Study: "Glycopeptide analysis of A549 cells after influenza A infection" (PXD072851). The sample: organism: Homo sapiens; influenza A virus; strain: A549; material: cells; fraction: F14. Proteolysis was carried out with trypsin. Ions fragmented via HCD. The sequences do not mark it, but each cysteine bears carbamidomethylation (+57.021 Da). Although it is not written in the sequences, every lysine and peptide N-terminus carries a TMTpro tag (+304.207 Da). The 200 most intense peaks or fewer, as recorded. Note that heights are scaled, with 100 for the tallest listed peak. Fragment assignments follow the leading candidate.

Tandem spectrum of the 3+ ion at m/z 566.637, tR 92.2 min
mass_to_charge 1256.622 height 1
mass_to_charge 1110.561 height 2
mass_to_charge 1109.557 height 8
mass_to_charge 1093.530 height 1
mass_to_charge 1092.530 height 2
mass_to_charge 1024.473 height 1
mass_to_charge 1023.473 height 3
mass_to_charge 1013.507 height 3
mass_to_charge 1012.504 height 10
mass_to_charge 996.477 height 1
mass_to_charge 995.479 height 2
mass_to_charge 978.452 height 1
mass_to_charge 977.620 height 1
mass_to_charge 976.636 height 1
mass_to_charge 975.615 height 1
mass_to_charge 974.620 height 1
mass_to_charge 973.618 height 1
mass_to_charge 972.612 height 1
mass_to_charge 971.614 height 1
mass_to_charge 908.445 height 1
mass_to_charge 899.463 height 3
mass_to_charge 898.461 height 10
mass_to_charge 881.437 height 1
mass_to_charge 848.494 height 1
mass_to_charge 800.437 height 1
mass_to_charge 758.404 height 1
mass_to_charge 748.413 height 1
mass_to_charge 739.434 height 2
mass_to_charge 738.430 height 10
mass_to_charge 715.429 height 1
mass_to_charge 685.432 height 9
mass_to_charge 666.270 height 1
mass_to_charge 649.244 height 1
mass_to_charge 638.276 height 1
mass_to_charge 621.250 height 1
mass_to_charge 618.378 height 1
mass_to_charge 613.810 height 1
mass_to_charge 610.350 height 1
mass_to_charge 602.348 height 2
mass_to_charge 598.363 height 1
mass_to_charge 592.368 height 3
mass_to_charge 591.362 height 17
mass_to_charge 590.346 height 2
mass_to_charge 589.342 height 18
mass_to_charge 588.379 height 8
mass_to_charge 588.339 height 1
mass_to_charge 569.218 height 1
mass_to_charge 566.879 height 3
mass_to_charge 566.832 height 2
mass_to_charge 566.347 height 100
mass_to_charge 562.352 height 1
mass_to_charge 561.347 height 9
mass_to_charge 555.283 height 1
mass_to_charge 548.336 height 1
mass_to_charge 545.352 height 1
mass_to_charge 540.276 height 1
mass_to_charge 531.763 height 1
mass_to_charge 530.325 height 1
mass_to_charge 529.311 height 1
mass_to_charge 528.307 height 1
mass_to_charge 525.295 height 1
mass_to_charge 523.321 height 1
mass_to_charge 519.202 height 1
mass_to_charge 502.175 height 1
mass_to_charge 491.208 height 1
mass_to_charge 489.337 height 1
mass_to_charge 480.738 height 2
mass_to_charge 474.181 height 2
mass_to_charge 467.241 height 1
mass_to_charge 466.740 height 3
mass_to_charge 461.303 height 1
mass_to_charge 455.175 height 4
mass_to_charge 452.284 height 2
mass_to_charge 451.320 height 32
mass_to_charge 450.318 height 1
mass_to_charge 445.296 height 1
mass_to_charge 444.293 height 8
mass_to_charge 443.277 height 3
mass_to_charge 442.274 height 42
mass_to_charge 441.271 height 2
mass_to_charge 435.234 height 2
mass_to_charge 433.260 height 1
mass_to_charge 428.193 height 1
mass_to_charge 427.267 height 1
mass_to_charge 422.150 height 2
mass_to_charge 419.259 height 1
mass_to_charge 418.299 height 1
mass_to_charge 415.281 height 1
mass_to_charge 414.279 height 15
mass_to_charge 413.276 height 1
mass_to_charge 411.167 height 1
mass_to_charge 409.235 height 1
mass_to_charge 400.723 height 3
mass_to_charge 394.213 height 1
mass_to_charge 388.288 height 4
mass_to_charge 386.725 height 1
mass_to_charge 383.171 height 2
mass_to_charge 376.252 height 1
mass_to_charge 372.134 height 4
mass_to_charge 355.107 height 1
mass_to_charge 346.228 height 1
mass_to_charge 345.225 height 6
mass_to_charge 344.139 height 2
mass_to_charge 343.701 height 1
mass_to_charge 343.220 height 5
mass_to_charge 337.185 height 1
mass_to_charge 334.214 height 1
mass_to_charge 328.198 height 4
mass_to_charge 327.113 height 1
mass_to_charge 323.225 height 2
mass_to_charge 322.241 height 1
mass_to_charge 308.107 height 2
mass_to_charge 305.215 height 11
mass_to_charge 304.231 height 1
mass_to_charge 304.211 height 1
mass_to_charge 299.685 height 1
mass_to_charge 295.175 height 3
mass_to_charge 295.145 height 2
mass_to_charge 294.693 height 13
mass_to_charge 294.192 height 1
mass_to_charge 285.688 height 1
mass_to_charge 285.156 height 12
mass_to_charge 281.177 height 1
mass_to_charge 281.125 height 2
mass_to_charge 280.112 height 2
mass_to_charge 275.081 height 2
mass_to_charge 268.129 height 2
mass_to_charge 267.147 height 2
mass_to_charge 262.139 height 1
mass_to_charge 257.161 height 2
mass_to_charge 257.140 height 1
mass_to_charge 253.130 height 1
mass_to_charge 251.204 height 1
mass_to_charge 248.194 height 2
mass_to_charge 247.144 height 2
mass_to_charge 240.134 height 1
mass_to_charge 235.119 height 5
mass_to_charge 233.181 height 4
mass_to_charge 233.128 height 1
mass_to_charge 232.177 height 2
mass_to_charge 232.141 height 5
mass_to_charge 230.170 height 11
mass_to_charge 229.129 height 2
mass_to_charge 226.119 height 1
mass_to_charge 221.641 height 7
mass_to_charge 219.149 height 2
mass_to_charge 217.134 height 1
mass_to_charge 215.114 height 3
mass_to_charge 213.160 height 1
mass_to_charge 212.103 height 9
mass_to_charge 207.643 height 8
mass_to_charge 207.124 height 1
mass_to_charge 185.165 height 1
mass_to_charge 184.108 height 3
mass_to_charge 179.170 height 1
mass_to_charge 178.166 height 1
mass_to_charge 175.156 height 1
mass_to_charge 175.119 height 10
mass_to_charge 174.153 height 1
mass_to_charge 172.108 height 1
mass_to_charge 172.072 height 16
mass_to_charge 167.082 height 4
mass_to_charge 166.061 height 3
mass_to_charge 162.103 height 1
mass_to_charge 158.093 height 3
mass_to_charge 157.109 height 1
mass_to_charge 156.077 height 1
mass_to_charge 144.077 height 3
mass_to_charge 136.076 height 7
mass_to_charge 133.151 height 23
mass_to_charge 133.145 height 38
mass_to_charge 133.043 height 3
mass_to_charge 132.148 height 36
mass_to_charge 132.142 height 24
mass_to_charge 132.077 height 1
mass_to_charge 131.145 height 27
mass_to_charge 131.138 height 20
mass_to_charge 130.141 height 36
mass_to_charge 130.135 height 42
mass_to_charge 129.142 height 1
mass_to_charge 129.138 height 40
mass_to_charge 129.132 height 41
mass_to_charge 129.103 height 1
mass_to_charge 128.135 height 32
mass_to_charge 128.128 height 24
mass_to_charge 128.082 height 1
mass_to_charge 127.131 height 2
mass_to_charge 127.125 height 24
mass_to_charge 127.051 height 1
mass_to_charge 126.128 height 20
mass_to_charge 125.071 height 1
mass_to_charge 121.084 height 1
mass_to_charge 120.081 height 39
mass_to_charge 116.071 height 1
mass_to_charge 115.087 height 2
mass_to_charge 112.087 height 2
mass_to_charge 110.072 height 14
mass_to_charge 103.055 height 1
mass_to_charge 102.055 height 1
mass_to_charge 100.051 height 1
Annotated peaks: y1 at 175.119; y2 at 232.141; y3 at 345.225; y4 at 444.293; y5 at 591.362; y6 at 738.430; y7 at 898.461; y8 at 1012.504; y9 at 1109.557; y9++ at 555.283; y10 at 1256.622; b1 at 442.274; b1++ at 221.641; b2 at 589.342; b2++ at 295.175; b3++ at 343.701; b4 at 800.437; b4++ at 400.723; b5++ at 480.738; y1-H2O at 157.109; y1-NH3 at 158.093; y2-NH3 at 215.114; y3-NH3 at 328.198; y4-NH3 at 427.267; y7-NH3 at 881.437; y8-NH3 at 995.479; y9-NH3 at 1092.530; a1 at 414.279; a2 at 561.347; internal PN-CO at 184.108; internal VL-CO at 185.165; internal PN at 212.103; internal VL at 213.160; internal FV-CO at 219.149; internal FV at 247.144; internal FF-CO at 267.147; internal NC at 275.081; internal CF-CO at 280.112; internal FF at 295.145; internal CF at 308.107; internal PNC at 372.134; internal FFV at 394.213; internal NCF at 422.150; internal CFF at 455.175; internal FPNC at 519.202; internal NCFF at 569.218; internal PNCFF at 666.270; imm. H at 110.072; imm. R-NH3 at 112.087; imm. F at 120.081; imm. C(cam) at 133.043; intact tag at 305.215; reporter ion at 126.128; reporter ion at 127.125; reporter ion at 127.131; reporter ion at 128.128; reporter ion at 128.135; reporter ion at 129.132; reporter ion at 129.138; reporter ion at 129.142; reporter ion at 130.135; reporter ion at 130.141; reporter ion at 131.138; reporter ion at 131.145; reporter ion at 132.142; reporter ion at 132.148; reporter ion at 133.145; reporter ion at 133.151; imm. F 13C at 121.084; y3 13C at 346.228; a1 13C at 415.281; b1 13C at 443.277; y4 13C at 445.296; a2 13C at 562.352; b2 13C at 590.346; y5 13C at 592.368; y6 13C at 739.434; y7 13C at 899.463; y8-NH3 13C at 996.477; y8 13C at 1013.507; y9-NH3 13C at 1093.530; y9 13C at 1110.561
Match: HFPNCFFVLGR (99%)
Modified residues: only the fixed ones
Chemical formula: C74[13C]7H117N19[15N]2O17S
Matched intensity: 68%
Bond coverage: 10 of 10
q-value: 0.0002
From protein: E3 ubiquitin-protein ligase XIAP (XIAP, P98170)
Protein positions: 223-233